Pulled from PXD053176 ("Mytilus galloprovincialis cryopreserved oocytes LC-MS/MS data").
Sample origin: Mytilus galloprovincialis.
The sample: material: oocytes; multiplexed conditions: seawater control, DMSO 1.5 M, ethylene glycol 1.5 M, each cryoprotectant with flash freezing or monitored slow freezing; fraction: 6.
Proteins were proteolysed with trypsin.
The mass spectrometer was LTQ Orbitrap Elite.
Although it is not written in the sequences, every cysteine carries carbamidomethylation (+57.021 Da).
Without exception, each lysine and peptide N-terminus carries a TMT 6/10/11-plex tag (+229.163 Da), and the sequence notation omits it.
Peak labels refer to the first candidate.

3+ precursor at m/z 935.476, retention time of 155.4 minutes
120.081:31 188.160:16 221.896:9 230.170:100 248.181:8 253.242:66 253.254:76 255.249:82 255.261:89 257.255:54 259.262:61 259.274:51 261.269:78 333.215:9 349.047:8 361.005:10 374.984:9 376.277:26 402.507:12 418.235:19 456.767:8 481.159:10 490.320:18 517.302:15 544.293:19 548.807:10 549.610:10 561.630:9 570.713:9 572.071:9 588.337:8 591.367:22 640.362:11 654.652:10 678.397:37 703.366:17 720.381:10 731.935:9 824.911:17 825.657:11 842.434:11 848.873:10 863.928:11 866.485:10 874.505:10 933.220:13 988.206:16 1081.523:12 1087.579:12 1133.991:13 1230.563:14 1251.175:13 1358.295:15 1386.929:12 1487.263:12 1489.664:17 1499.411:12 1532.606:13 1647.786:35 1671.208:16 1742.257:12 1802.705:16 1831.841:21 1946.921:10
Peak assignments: 376.277 -> y1 | 490.320 -> y2 | 591.367 -> y3 | 678.397 -> y4 | 418.235 -> b2 | 517.302 -> b3 | 588.337 -> b4 | 703.366 -> b5 | 1087.579 -> b8 | 544.293 -> b8(2+) | 842.434 -> b6-NH3 | 333.215 -> a1 | 120.081 -> F immonium | 230.170 -> cleaved tag
Shortlist:
1. MGVADRLDCITADANFFSTNK | near certain, 99%
Mods: only the fixed ones | Calculated monoisotopic mass: 2803.4039 Da | Matched intensity: 24% | Protein match: (S)-coclaurine N-methyltransferase (MGAL_10B022977, A0A8B6BJD2) | Protein's organism: Mytilus galloprovincialis